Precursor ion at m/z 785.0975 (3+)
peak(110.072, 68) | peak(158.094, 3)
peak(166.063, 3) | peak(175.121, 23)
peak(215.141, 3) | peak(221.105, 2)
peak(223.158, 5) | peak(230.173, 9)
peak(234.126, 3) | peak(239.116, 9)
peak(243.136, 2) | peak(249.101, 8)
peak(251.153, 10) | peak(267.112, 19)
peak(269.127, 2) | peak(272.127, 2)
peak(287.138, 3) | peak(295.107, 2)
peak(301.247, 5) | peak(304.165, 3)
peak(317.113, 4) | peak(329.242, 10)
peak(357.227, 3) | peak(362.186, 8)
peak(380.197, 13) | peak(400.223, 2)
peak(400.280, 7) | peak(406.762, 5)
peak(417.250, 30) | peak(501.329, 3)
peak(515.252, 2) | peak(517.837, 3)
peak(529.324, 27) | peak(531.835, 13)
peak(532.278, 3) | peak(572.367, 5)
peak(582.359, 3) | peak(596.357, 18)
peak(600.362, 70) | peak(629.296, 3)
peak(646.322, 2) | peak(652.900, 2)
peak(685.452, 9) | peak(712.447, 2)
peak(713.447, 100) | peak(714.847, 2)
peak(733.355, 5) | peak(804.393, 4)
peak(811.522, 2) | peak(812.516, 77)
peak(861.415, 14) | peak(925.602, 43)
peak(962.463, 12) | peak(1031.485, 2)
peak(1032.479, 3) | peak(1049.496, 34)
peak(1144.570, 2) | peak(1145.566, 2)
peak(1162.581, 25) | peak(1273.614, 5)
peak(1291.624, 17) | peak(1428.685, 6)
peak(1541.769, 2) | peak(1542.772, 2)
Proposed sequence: [TMT6plex]-VAEALVLHEISTGASNDLER (confidence 99%)
Modifications: a TMT 6/10/11-plex tag on the N-terminus
Precursor mass error: +9.3 ppm
Explained intensity: 96%
Source protein: ATP-dependent zinc metalloprotease FtsH (ftsH, B8FZD0)
Protein's organism: Desulfitobacterium hafniense
Neutral mass: 2352.271 Da
Fragment annotation: 175.121 = y1; 304.165 = y2; 417.250 = y3; 532.278 = y4; 646.322 = y5; 733.355 = y6; 804.393 = y7; 861.415 = y8; 962.463 = y9; 1049.496 = y10; 1162.581 = y11; 1291.624 = y12; 1428.685 = y13; 714.847 = y13^2+; 1541.769 = y14; 329.242 = b1; 400.280 = b2; 529.324 = b3; 600.362 = b4; 713.447 = b5; 812.516 = b6; 925.602 = b7; 531.835 = b8^2+; 596.357 = b9^2+; 652.900 = b10^2+; 158.094 = y1-NH3; 287.138 = y2-NH3; 400.223 = y3-NH3; 515.252 = y4-NH3; 629.296 = y5-NH3; 1031.485 = y10-H2O; 1032.479 = y10-NH3; 1144.570 = y11-H2O; 1273.614 = y12-H2O; 301.247 = a1; 501.329 = a3; 572.367 = a4; 685.452 = a5; 215.141 = int(EI-CO); 223.158 = int(LH-CO); 239.116 = int(HE-CO); 243.136 = int(EI); 249.101 = int(HE-H2O); 251.153 = int(LH); 267.112 = int(HE); 272.127 = int(AEA); 317.113 = int(SND); 362.186 = int(LHE-H2O); 380.197 = int(LHE); 110.072 = Imm-H; 230.173 = tag ion; 1145.566 = y11-H2O isotope; 1542.772 = y14 isotope

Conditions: The sample under study is from Desulfitobacterium hafniense DCB-2. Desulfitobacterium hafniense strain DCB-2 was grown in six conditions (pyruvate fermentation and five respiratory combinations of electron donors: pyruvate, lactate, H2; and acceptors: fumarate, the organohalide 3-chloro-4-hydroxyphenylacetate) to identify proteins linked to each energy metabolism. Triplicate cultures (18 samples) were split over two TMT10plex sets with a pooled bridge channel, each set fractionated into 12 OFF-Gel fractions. The sample: strain: DCB-2; material: cells; extract: OFF-Gel peptide fraction; fraction: 02. Digestion: trypsin. Measured on Orbitrap Fusion Lumos (HCD).